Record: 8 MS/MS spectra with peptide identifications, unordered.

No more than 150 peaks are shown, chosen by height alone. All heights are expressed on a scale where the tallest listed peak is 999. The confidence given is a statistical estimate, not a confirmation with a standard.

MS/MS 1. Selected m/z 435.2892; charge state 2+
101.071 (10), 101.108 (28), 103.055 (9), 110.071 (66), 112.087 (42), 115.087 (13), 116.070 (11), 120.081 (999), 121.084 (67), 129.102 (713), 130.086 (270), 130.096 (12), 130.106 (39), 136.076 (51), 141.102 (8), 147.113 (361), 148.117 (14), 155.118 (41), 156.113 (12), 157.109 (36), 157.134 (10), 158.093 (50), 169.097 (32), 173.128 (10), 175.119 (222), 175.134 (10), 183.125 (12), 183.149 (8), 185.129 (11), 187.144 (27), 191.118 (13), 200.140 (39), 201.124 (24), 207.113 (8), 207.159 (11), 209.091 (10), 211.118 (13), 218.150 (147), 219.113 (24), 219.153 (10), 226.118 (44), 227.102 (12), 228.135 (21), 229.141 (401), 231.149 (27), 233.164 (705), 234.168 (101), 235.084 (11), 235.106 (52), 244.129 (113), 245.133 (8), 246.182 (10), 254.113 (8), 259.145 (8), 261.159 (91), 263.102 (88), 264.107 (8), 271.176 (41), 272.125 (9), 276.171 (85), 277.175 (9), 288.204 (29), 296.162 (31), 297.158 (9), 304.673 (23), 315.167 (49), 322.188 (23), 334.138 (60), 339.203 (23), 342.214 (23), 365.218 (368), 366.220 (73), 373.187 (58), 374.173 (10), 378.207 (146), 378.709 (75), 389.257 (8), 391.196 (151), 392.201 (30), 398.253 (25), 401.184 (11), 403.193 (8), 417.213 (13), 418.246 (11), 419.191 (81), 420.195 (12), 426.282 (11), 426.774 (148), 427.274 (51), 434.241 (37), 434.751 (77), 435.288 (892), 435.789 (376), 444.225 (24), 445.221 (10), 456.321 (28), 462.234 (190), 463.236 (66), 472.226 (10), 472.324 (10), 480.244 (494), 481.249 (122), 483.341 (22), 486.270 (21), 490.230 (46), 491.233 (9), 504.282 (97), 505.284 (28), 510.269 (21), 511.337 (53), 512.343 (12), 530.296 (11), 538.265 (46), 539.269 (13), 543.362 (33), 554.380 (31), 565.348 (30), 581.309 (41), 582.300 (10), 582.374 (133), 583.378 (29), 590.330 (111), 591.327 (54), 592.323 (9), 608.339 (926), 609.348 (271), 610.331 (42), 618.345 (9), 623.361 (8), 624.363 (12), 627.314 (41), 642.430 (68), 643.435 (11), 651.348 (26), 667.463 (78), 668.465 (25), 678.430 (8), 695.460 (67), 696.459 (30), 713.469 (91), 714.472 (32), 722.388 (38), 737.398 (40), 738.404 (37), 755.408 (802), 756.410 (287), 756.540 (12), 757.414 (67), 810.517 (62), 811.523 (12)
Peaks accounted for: 435.288 is precursor 2+; 435.789 is precursor 2+ 13C; 175.119 is y1; 426.774 is precursor-NH3 2+; 582.374 is b6; 713.469 is y7; 667.463 is a7; 642.430 is y6; 695.460 is b7; 511.337 is b5; 427.274 is precursor-NH3 2+ 13C; 158.093 is y1-NH3; 112.087 is Imm-R-NH3; 271.176 is y2-NH3; 157.109 is y1-H2O; 543.362 is y5; 714.472 is y7 13C; 554.380 is a6; 696.459 is b7 13C; 565.348 is b6-NH3; 583.378 is b6 13C; 288.204 is y2; 398.253 is b4; 668.465 is a7 13C; 342.214 is y3-NH3; 483.341 is a5; 211.118 is b2-NH3; 191.118 is b4-NH3 2+; 512.343 is b5 13C; 426.282 is precursor-H2O 2+; 643.435 is y6 13C; 472.324 is y4; 678.430 is b7-NH3
Interpretation: RAVAIALR, probable, 90%
Modified residues: none | Elemental formula: C38H72N14O9 | Matched intensity: 21% | Cleavages seen: 7 of 7 | Source protein: ATP-dependent protease ATPase subunit HslU (hslU, Q9KNQ7) | Species: Vibrio cholerae | Observed mass: 868.564 Da

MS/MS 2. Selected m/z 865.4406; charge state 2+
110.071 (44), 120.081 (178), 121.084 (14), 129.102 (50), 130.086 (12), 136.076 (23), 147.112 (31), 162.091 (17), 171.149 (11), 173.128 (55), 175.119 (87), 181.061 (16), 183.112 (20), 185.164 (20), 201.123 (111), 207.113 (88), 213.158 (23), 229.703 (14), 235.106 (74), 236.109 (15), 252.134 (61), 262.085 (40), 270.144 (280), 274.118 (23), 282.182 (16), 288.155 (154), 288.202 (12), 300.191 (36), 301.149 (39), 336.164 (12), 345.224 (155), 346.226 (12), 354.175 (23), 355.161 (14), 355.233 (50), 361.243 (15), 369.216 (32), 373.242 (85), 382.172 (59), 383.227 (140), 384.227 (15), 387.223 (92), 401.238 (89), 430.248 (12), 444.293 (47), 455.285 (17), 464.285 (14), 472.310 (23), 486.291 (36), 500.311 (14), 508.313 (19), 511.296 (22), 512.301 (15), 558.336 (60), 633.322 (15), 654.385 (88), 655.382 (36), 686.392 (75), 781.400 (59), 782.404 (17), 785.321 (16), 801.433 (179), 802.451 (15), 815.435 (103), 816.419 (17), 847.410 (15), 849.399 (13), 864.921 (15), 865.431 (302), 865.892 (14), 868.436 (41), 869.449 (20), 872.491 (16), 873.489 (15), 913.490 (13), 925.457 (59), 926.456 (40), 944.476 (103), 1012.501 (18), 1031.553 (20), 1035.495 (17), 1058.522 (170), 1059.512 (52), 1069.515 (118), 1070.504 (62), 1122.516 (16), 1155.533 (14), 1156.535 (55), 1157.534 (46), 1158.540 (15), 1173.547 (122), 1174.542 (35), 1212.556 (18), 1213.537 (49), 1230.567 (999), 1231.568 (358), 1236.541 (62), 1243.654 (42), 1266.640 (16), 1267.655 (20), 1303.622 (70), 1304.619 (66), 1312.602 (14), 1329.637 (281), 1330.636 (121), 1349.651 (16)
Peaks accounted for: 1230.567 is y11; 1231.568 is y11 13C; 1329.637 is y12; 270.144 is b3-H2O; 1058.522 is y9; 345.224 is y3; 288.155 is b3; 383.227 is b4-H2O; 1173.547 is y10; 1330.636 is y12 13C; 201.123 is b2; 815.435 is y7; 944.476 is y8; 387.223 is internal-SSLV; 401.238 is b4; 175.119 is y1; 373.242 is a4; 686.392 is y6; 558.336 is y5; 173.128 is a2; 1213.537 is y11-NH3; 444.293 is y4; 300.191 is internal-SLV; 1174.542 is y10 13C; 213.158 is internal-LV; 472.310 is a5; 185.164 is internal-LV-CO; 183.112 is b2-H2O; 1212.556 is y11-H2O; 282.182 is internal-SLV-H2O; 384.227 is b4-H2O 13C; 1312.602 is y12-NH3; 500.311 is b5; 288.202 is y2; 346.226 is y3 13C
Interpretation: LSSLVGDNEEQNVGIR, secure, 99%
Modified residues: none | Elemental formula: C71H120N22O28 | Matched intensity: 59% | Cleavages seen: 14 of 15 | Source protein: Chaperonin GroEL 1 (groEL1, Q9KNR7) | Species: Vibrio cholerae | Observed mass: 1728.867 Da

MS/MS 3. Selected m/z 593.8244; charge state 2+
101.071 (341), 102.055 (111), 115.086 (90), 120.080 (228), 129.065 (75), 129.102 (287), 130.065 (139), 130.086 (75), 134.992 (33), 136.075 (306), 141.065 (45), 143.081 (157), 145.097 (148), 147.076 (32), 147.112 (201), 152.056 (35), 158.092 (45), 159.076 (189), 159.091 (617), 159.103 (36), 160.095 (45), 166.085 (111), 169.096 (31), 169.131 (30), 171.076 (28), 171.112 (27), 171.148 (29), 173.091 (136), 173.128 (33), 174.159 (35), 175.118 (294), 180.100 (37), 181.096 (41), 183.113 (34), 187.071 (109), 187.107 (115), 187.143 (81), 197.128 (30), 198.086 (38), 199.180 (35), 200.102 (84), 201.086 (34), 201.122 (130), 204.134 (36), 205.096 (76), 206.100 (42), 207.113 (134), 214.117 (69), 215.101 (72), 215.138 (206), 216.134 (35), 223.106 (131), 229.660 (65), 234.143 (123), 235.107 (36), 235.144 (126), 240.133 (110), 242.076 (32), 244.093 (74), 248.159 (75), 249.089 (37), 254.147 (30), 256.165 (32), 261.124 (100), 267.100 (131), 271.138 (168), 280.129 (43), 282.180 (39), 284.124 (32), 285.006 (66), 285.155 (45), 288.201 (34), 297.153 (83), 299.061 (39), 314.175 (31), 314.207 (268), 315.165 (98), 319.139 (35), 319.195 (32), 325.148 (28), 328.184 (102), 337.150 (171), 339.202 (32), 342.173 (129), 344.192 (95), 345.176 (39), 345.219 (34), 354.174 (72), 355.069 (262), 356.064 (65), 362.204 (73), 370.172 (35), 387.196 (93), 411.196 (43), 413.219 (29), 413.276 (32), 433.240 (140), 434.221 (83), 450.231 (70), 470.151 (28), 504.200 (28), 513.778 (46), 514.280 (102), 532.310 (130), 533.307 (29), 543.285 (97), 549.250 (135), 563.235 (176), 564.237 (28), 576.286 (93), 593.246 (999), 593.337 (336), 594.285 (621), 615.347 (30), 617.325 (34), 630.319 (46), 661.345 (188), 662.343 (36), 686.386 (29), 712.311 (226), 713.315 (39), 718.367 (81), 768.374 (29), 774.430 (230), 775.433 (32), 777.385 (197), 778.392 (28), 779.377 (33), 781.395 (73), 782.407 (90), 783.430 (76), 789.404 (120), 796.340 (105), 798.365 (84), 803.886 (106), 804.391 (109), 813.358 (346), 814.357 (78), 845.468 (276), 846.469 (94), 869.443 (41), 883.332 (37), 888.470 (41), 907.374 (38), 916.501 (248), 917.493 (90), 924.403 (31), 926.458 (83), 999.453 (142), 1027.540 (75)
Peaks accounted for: 101.071 is Imm-Q; 129.102 is y1-H2O; 845.468 is y8; 916.501 is y9; 774.430 is y7; 147.112 is y1; 661.345 is y6; 271.138 is b3; 143.081 is b2; 433.240 is y4; 532.310 is y5; 342.173 is b4; 234.143 is y2; 102.055 is Imm-E; 514.280 is y10-NH3 2+; 344.192 is y3-H2O; 846.469 is y8 13C; 115.086 is a2; 130.086 is y1-NH3; 1027.540 is y10-NH3; 362.204 is y3; 513.778 is y10-H2O 2+; 345.176 is y3-NH3; 662.343 is y6 13C; 216.134 is y2-H2O; 256.165 is internal-AAL; 775.433 is y7 13C; 413.219 is b5; 325.148 is b4-NH3
Interpretation: AAQAALEVAQSK, secure, 99%
Modified residues: none | Elemental formula: C50H87N15O18 | Matched intensity: 23% | Cleavages seen: 10 of 11 | Source protein: Multidrug resistance protein MdtA-like barrel-sandwich hybrid domain-containing protein (VC_A0047, Q9KNB8) | Species: Vibrio cholerae | Observed mass: 1185.634 Da

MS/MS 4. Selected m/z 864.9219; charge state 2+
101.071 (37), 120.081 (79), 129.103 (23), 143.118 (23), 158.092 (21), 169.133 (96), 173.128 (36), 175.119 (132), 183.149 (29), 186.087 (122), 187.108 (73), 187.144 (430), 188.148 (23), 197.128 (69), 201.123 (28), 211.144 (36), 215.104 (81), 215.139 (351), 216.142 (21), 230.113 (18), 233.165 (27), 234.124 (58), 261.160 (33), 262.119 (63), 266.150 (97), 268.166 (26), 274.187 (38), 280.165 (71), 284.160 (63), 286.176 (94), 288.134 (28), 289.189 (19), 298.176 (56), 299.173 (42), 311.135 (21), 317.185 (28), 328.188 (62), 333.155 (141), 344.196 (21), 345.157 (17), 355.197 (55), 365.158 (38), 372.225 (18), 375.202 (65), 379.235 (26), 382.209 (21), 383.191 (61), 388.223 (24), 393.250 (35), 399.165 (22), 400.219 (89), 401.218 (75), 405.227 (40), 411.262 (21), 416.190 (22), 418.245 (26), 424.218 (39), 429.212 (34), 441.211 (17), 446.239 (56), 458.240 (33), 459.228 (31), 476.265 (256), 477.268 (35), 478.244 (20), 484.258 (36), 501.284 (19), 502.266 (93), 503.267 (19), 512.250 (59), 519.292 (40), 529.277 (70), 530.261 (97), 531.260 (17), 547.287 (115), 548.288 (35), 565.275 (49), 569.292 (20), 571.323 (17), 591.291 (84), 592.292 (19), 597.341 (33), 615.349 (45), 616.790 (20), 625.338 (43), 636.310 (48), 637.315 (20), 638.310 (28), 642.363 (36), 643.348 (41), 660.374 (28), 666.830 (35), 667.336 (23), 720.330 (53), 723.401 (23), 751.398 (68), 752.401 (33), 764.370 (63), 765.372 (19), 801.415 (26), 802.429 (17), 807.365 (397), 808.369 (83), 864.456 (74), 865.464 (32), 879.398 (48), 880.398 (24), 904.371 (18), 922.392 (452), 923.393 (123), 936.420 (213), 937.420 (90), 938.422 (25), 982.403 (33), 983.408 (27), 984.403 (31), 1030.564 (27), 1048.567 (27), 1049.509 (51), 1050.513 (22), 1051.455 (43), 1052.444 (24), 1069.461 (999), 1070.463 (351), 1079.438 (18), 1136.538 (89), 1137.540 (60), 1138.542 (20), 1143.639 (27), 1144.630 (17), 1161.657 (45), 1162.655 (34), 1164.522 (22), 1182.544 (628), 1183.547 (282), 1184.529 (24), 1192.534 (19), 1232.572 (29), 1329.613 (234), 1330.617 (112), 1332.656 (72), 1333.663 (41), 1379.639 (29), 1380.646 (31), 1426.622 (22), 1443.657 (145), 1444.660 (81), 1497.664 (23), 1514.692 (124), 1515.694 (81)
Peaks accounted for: 1069.461 is y9; 1182.544 is y10; 922.392 is y8; 187.144 is a2; 807.365 is y7; 1070.463 is y9 13C; 215.139 is b2; 1183.547 is y10 13C; 476.265 is y4; 1329.613 is y11; 1443.657 is y12; 333.155 is internal-ANF; 175.119 is y1; 1514.692 is y13; 923.393 is y8 13C; 186.087 is internal-AN; 547.287 is b5; 1330.617 is y11 13C; 530.261 is b5-NH3; 286.176 is b3; 400.219 is b4; 591.291 is y5; 808.369 is y7 13C; 1444.660 is y12 13C; 1515.694 is y13 13C; 120.081 is Imm-F; 529.277 is b5-H2O; 197.128 is b2-H2O; 375.202 is internal-NFL; 262.119 is internal-NF; 383.191 is b4-NH3; 234.124 is internal-NF-CO; 446.239 is internal-LANF; 720.330 is y6; 1051.455 is y9-H2O; 299.173 is internal-LAN; 643.348 is b6-NH3; 519.292 is a5; 405.227 is y3; 274.187 is y2; 642.363 is b6-H2O; 477.268 is y4 13C; 548.288 is b5 13C; 261.160 is internal-FL; 660.374 is b6; 233.165 is internal-FL-CO; 268.166 is b3-H2O; 1052.444 is y9-NH3; 188.148 is a2 13C; 1497.664 is y13-NH3; 1426.622 is y12-NH3; 158.092 is y1-NH3; 382.209 is b4-H2O; 216.142 is b2 13C; 592.292 is y5 13C; 372.225 is a4; 531.260 is b5-NH3 13C
Interpretation: TLANFLFDSEDAMVR, secure, 99%
Modified residues: none | Elemental formula: C76H117N19O25S | Matched intensity: 66% | Cleavages seen: 13 of 14 | Source protein: Chaperone protein ClpB (clpB, Q9KU18) | Species: Vibrio cholerae | Observed mass: 1727.829 Da

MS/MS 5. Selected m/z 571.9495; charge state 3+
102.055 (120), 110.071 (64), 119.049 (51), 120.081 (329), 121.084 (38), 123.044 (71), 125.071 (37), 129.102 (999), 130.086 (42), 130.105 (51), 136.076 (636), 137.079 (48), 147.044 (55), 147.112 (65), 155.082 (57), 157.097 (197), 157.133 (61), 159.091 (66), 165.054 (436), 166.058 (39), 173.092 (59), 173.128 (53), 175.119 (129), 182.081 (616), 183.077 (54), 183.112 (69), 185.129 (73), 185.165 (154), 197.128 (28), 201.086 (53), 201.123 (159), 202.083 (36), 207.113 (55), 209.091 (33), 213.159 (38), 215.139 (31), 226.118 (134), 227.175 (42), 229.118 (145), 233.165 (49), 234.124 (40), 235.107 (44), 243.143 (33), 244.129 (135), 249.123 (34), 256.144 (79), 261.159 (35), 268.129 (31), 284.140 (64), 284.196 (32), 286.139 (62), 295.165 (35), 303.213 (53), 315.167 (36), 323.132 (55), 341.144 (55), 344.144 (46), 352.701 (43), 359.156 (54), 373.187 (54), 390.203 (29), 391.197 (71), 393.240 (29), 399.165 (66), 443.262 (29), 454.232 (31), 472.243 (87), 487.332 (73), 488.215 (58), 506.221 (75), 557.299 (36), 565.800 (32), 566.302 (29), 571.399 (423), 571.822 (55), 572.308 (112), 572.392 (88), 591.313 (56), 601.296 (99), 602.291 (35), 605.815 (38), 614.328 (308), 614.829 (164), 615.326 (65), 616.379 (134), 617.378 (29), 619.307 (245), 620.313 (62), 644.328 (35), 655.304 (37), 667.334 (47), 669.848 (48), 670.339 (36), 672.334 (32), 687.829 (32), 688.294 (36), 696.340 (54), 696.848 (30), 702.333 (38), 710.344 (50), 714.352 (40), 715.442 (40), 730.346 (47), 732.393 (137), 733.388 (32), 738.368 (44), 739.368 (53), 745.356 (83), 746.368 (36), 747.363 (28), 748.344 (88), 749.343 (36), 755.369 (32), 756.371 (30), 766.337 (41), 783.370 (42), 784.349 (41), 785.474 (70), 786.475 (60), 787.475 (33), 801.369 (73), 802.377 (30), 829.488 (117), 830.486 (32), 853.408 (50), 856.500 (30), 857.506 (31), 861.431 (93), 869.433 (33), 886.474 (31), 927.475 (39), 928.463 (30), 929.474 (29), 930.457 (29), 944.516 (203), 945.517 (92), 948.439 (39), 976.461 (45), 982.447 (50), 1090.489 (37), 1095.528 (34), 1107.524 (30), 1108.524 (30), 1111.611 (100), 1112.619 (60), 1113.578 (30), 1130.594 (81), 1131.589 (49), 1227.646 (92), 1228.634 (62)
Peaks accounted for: 136.076 is Imm-Y; 182.081 is y1; 120.081 is Imm-F; 619.307 is b5; 201.123 is a2; 229.118 is b2; 732.393 is b6; 102.055 is Imm-E; 601.296 is b5-H2O; 861.431 is b7; 472.243 is b4; 506.221 is internal-DDKF; 391.197 is internal-DKF; 620.313 is b5 13C; 591.313 is a5; 359.156 is internal-DDK; 710.344 is b12 2+; 982.447 is y8; 853.408 is y7; 137.079 is Imm-Y 13C; 344.144 is b3; 976.461 is b8; 121.084 is Imm-F 13C; 315.167 is internal-NSL; 295.165 is y2; 1095.528 is y9; 454.232 is b4-H2O; 443.262 is internal-KNSL; 390.203 is internal-FIE
Interpretation: LDDKFIEDNKNSLY, secure, 99%
Modified residues: none | Elemental formula: C76H116N18O27 | Matched intensity: 29% | Cleavages seen: 9 of 13 | Source protein: Cytochrome d ubiquinol oxidase, subunit II (VC_1843, Q9KR04) | Species: Vibrio cholerae | Observed mass: 1712.827 Da

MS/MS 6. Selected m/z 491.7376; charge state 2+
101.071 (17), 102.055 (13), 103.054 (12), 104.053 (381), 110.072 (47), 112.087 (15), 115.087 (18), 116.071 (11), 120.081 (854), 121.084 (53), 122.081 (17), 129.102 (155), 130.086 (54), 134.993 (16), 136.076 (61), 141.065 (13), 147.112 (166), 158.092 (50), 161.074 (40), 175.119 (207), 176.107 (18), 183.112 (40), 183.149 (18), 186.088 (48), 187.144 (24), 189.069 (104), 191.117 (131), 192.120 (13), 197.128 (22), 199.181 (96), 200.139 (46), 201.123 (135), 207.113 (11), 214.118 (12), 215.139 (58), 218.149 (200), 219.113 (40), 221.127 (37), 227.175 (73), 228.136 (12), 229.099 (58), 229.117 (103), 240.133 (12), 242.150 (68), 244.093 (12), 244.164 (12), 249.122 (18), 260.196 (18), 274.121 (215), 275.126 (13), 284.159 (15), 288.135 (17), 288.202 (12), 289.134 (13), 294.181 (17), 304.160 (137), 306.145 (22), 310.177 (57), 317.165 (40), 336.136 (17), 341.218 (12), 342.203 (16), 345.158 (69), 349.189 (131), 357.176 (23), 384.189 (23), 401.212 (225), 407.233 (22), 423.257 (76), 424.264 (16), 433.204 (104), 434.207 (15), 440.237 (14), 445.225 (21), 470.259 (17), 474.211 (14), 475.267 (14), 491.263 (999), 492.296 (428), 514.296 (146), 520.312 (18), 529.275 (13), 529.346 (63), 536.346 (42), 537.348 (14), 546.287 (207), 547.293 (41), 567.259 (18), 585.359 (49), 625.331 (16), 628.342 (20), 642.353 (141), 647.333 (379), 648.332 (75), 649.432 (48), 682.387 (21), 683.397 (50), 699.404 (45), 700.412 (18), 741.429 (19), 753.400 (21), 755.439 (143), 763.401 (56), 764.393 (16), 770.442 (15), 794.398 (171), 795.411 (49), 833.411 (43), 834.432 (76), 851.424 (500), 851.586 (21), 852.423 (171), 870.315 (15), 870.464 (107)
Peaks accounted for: 120.081 is Imm-F; 851.424 is y7; 104.053 is Imm-M; 647.333 is y5; 175.119 is y1; 546.287 is y4; 852.423 is y7 13C; 794.398 is y6; 304.160 is y2; 433.204 is y3; 189.069 is b2; 648.332 is y5 13C; 215.139 is internal-TI; 121.084 is Imm-F 13C; 158.092 is y1-NH3; 833.411 is y7-H2O; 547.293 is y4 13C; 161.074 is a2; 221.127 is internal-FT-CO; 187.144 is internal-TI-CO; 197.128 is internal-TI-H2O; 306.145 is internal-GFT; 249.122 is internal-FT; 336.136 is b3; 288.135 is internal-GFT-H2O; 434.207 is y3 13C; 112.087 is Imm-R-NH3; 102.055 is Imm-E
Interpretation: MGFTIEER, secure, 99%
Modified residues: none | Elemental formula: C42H67N11O14S | Matched intensity: 41% | Cleavages seen: 7 of 7 | Source protein: Outer membrane protein assembly factor BamC (bamC, Q9KQ48) | Species: Vibrio cholerae | Observed mass: 981.461 Da

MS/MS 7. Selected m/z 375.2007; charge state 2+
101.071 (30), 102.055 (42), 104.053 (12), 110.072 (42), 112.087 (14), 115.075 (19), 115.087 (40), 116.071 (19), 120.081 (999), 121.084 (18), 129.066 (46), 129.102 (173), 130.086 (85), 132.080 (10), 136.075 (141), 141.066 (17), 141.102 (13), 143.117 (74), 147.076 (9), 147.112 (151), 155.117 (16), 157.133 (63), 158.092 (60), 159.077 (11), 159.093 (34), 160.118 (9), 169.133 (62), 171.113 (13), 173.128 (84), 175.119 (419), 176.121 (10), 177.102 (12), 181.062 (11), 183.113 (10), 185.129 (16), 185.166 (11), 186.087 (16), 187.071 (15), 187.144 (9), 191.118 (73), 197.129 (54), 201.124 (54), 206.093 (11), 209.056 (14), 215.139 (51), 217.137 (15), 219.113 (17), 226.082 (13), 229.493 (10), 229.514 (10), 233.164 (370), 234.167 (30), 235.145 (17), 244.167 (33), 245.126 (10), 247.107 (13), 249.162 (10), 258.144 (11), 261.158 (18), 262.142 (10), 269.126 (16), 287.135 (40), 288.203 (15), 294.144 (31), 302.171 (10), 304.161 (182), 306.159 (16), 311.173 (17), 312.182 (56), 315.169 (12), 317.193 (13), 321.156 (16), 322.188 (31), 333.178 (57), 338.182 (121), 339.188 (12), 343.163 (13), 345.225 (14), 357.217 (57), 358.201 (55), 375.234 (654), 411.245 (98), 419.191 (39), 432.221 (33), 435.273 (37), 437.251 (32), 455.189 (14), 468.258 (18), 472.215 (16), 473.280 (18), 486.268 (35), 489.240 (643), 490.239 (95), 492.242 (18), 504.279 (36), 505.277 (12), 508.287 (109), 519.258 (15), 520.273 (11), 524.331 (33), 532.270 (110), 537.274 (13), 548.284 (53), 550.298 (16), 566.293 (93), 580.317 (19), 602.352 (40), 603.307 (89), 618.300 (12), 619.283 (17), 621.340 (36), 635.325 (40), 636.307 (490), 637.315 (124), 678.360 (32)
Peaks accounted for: 120.081 is Imm-F; 175.119 is y1; 158.092 is y1-NH3; 129.066 is b2; 435.273 is y3; 621.340 is y5; 678.360 is y6; 101.071 is a2; 121.084 is Imm-F 13C; 311.173 is y5 2+; 550.298 is y4; 288.203 is y2; 112.087 is Imm-R-NH3; 176.121 is y1 13C; 302.171 is y5-H2O 2+
Interpretation: AGADFLR, secure, 99%
Modified residues: none | Elemental formula: C33H52N10O10 | Matched intensity: 23% | Cleavages seen: 6 of 6 | Source protein: Elongation factor G 1 (fusA1, Q9KUZ7) | Species: Vibrio cholerae | Observed mass: 748.387 Da

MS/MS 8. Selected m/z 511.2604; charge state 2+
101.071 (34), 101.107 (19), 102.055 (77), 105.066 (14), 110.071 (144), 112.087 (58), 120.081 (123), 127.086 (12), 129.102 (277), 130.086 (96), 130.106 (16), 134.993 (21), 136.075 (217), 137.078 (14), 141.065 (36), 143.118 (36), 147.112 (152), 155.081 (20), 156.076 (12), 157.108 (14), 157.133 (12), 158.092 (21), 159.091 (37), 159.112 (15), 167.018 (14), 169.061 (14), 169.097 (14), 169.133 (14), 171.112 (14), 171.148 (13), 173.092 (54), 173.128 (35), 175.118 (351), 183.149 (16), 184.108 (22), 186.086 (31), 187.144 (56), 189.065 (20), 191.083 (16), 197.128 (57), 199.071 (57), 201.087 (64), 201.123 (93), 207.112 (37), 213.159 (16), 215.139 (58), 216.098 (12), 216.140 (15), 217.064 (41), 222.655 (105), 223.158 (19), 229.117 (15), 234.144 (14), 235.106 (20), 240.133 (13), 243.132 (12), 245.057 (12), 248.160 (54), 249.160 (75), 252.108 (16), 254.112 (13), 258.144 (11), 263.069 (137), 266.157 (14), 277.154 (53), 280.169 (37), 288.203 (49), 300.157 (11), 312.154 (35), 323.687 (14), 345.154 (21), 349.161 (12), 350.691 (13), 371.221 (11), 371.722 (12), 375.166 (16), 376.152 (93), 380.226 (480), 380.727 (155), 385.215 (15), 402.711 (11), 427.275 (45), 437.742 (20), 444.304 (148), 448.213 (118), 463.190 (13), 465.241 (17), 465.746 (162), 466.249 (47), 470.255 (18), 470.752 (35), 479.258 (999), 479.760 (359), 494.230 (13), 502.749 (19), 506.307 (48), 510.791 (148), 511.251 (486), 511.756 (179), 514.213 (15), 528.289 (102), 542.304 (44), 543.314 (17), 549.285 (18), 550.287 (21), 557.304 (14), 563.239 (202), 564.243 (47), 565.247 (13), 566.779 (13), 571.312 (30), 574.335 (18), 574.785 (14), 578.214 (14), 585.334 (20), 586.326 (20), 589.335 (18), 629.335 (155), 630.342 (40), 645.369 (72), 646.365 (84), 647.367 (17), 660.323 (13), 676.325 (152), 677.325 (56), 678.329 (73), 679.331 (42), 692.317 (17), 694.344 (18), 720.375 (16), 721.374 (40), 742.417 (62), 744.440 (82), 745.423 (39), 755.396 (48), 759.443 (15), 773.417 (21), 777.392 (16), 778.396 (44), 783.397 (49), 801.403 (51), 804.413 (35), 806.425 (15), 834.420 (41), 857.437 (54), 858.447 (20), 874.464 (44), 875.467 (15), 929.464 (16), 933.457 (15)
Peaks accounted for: 479.258 is precursor-CH4SO 2+; 380.226 is y6 2+; 479.760 is precursor-CH4SO 2+ 13C; 175.118 is y1; 380.727 is y6 2+ 13C; 629.335 is y5-NH3; 444.304 is y3; 263.069 is b2; 376.152 is b3; 646.365 is y5; 742.417 is y6-NH3; 112.087 is Imm-R-NH3; 199.071 is b2-CH4SO; 857.437 is y7-NH3; 783.397 is b7-CH4SO; 427.275 is y3-NH3; 874.464 is y7; 542.304 is y4-NH3; 630.342 is y5-NH3 13C; 280.169 is y4 2+; 312.154 is b3-CH4SO; 158.092 is y1-NH3; 437.742 is y7 2+; 858.447 is y7-NH3 13C; 502.749 is precursor-NH3 2+; 647.367 is y5 13C; 875.467 is y7 13C; 759.443 is y6; 514.213 is b5-CH4SO; 323.687 is y5 2+; 157.108 is y1-H2O; 578.214 is b5; 463.190 is b4; 245.057 is b2-H2O; 371.221 is y6-H2O 2+
Interpretation: M[+15.9949]DLSDIRR, secure, 98%
Modified residues: oxidation on M1 | Elemental formula: C40H72N14O15S | Matched intensity: 40% | Cleavages seen: 6 of 7 | Source protein: Pyridoxine/pyridoxamine 5'-phosphate oxidase (pdxH, Q9KKM4) | Species: Vibrio cholerae | Observed mass: 1020.506 Da

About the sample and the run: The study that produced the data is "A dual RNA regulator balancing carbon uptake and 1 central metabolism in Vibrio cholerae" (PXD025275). The sample material stems from Vibrio cholerae O1 biovar El Tor str. N16961. Co-immunoprecipitation proteomics to identify proteins binding the small protein VcdP in Vibrio cholerae. Wild-type cells carrying an empty vector control or a SPA-tagged VcdP over-expression plasmid were pulled down with anti-FLAG antibody, in three replicates each. For digestion, trypsin was used. Instrument used: Q Exactive Plus. Fragmentation used: HCD.